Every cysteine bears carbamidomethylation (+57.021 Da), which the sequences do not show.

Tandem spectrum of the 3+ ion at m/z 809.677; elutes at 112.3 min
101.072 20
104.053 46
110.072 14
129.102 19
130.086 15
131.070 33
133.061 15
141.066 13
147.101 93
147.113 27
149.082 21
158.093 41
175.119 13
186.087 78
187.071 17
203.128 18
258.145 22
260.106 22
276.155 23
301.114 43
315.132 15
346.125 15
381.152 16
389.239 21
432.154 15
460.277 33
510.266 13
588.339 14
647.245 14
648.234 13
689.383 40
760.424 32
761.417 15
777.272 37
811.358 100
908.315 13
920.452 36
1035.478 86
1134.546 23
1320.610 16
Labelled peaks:
- 147.113: y1 +K
- 276.155: y2 +E
- 389.239: y3 +L
- 460.277: y4 +A
- 588.339: y5 +Q
- 689.383: y6 +T
- 760.424: y7 +A
- 920.452: y8 +C
- 1035.478: y9 +D
- 1134.546: y10 +V
- 1320.610: y12 +DA
- 186.087: b2 +NA
- 301.114: b3 +D
- 432.154: b4 +M
- 648.234: b6 +SE
- 777.272: b7 +E
- 908.315: b8 +M
- 129.102: y1-H2O
- 130.086: y1-NH3
- 258.145: y2-H2O
- 158.093: a2
- 187.071: internal-AD
- 260.106: internal-MQ
- 315.132: internal-QAD
- 346.125: internal-SEE
- 101.072: imm(Q)
- 104.053: imm(M)
Possible peptides:
1) NADMSEEMQADAVDCATQALEK - 99%
PTMs: only the fixed ones
Monoisotopic mass: 2426.0036 Da
Cleavages seen: 17 of 21
Protein: Dynein 8 kDa light chain, flagellar outer arm (Q39580)
Taxon: Chlamydomonas reinhardtii
Neutral mass: 2426.009 Da
Stretches of unproven order: N1-A2, S5-E6, Q9-A10, D11-A12

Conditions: The sample was prepared from Chlamydomonas reinhardtii. Digestion was done with trypsin. Recorded with HCD fragmentation (instrument: Q Exactive HF).